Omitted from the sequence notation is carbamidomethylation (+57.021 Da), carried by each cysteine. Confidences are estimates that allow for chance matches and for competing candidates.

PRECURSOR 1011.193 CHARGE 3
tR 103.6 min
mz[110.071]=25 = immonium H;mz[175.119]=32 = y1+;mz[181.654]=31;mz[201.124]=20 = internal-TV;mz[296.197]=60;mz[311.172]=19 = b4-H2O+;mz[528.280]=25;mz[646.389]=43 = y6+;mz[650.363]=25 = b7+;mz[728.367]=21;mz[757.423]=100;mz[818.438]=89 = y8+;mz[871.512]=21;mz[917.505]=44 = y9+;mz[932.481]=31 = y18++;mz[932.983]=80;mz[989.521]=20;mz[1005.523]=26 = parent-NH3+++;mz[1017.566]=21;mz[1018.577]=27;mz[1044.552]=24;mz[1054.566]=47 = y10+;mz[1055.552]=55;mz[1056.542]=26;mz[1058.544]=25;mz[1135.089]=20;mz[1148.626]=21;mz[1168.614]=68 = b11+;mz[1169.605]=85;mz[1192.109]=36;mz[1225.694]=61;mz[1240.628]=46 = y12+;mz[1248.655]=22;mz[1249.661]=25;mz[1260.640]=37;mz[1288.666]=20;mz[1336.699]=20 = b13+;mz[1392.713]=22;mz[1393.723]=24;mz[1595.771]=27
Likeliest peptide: GATVLAHNYQLPAIQDVADHVGDSLALSR
Est. probability: 0.90
Also possible: none close
Theoretical neutral mass: 3030.5523 Da
Explained intensity: 36%
Order not shown by the fragments: G1-H7, N8-L11, P12-A13, I14-V17, A18-D19, G22-D23, S24-S28

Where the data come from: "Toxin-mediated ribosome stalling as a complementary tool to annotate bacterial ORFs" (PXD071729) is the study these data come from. The sample is from Mycobacterium tuberculosis H37Rv. The protease used was trypsin. These spectra were measured on Orbitrap Eclipse.